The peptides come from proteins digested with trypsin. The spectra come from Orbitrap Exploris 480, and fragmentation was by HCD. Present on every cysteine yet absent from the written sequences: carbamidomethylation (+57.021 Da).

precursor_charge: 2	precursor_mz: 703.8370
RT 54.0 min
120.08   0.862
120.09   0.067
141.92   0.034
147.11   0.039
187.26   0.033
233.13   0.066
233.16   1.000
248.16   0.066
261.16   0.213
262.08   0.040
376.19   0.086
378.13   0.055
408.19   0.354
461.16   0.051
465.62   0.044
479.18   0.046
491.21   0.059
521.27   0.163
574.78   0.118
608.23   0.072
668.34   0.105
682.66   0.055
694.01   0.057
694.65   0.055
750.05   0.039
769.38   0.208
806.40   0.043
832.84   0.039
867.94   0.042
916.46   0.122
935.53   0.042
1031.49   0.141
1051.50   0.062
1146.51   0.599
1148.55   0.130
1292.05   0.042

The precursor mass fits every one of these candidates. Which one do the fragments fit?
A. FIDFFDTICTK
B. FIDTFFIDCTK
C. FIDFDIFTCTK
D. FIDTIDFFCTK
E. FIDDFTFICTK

The answer is E, FIDDFTFICTK.

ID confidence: almost certain, 99%
Peaks accounted for: 147.11 is y1 | 248.16 is y2 | 408.19 is y3 | 521.27 is y4 | 668.34 is y5 | 769.38 is y6 | 916.46 is y7 | 1031.49 is y8 | 1146.51 is y9 | 261.16 is b2 | 376.19 is b3 | 491.21 is b4 | 233.16 is a2 | 262.08 is int. CT | 378.13 is int. DDF | 120.08 is imm. F